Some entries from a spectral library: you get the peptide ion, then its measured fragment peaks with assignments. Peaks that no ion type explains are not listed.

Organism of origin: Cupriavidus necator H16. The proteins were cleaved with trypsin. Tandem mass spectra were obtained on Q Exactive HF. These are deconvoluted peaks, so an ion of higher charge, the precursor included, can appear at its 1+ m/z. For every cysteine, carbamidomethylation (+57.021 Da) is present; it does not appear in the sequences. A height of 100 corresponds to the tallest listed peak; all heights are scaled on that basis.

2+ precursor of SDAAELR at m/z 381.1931
559.320 100 [y5]
203.066 92 [b2]
175.072 85 [a2]
288.204 80 [y2]
488.282 60 [y4]
175.120 60 [y1]
417.245 36 [y3]
115.087 22 [int(AA-CO)]
158.092 20 [y1-NH3]
143.082 19 [int(AA)]
159.076 19 [int(DA-CO)]
271.176 17 [y2-NH3]
274.103 17 [b3]
674.345 13 [y6]
272.123 12 [int(AAE)]
187.072 10 [int(DA)]
201.087 9 [int(AE)]
256.093 9 [b3-H2O]
246.108 7 [a3]
399.235 7 [y3-H2O]
102.055 4 [imm. E]
Chance of being right: 0.99